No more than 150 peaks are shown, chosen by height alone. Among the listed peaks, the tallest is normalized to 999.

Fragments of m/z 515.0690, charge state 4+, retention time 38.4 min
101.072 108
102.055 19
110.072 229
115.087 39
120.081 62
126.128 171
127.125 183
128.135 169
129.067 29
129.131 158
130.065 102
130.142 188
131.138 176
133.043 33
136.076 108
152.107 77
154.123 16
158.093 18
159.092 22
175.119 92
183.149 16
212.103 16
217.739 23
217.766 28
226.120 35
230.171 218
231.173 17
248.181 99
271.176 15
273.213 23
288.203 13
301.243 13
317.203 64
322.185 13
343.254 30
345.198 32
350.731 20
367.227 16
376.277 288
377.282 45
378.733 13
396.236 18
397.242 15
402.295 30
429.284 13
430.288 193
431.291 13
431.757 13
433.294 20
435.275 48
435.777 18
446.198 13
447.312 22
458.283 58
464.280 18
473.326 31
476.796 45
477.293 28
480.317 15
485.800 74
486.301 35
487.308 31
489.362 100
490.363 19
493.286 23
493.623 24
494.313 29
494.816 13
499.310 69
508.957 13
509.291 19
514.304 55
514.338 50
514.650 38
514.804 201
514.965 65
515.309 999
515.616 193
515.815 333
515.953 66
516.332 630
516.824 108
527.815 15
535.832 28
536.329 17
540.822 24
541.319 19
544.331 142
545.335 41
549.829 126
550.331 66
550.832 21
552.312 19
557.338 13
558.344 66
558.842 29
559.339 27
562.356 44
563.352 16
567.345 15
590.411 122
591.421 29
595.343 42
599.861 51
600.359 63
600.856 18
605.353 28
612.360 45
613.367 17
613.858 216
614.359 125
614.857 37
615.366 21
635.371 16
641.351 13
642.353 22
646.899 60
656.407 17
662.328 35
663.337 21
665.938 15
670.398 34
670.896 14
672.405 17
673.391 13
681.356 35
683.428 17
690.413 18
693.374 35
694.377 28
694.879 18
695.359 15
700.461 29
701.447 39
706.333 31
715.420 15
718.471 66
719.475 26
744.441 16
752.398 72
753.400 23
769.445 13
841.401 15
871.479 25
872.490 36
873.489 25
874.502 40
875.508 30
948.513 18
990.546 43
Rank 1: [TMT6plex]-RQELITQQIQTLK[TMT6plex] (firm, 99%)
Chemical formula: C85[13C]8H163N23[15N]2O26
Backbone bonds with an ion: 9 of 12
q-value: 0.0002
Protein's organism: Rattus norvegicus
Precursor neutral mass: 2056.247 Da
Order not fixed by the main ion series: R1-L4
Peak annotations: 101.07: Imm-Q, 102.06: Imm-E, 126.13: reporter, 127.13: reporter, 128.14: reporter, 129.13: reporter, 130.14: reporter, 131.14: reporter, 230.17: whole tag, 231.17: whole tag 13C, 350.73: y4-18^2, 376.28: y1, 377.28: y1 13C, 378.73: b4^2, 435.28: b5^2, 435.78: b5^2 13C, 476.80: b6-18^2, 477.29: b6-18^2 13C, 485.80: b6^2, 486.30: b6^2 13C, 489.36: y2, 490.36: y2 13C, 540.82: b7-18^2, 541.32: b7-18^2 13C, 549.83: b7^2, 550.33: b7^2 13C, 550.83: b7^2 13C2, 590.41: y3, 613.86: b8^2, 614.36: b8^2 13C, 614.86: b8^2 13C2, 670.40: b9^2, 670.90: b9^2 13C, 700.46: y4-18, 701.45: y4-17, 718.47: y4, 719.48: y4 13C

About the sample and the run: The sample was prepared from Rattus norvegicus. Recorded for this sample: material: adenohypophysis; multiplexed conditions: negative control and GnRH (gonadorelin) treated. Enzyme used for proteolysis: trypsin. Fragment spectra were generated by HCD and measured on Q Exactive HF.